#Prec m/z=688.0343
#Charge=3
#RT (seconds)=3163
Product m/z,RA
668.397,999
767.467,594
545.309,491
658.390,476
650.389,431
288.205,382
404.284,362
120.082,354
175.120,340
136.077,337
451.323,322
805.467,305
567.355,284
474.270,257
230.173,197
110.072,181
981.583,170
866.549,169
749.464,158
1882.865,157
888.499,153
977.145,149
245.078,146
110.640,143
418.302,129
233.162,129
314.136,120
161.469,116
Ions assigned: {"120.082": "immonium F", "136.077": "immonium Y", "175.120": "y1+", "245.078": "DE internal", "288.205": "y2+", "404.284": "b1+", "474.270": "y4+", "545.309": "y5+", "567.355": "b2+", "650.389": "b3-H2O+", "658.390": "y6+", "668.397": "b3+", "749.464": "b4-H2O+", "767.467": "b4+", "805.467": "y7+", "866.549": "b5+", "888.499": "y8-CH4SO+"}
Best candidate: [TMTpro]-VYTVVDEM[Oxidation]FLAGEIR
Conf.: 99%
Modifications: a TMTpro tag on the N-terminus and oxidation on M8 | Matched intensity: 77% | Cleavages seen: 11 of 14 | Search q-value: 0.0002 | From protein: AP-2 complex subunit sigma (Ap2s1, P62743) | Residues: 110-124 | Taxon: Mus musculus | Residues the ladder does not order: D6-M8, G12-E13

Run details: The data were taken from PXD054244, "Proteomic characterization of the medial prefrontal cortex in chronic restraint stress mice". The specimen is from Mus musculus. Sample details: material: medial prefrontal cortex. Protease used: trypsin. For these measurements the instrument was Orbitrap Fusion Lumos.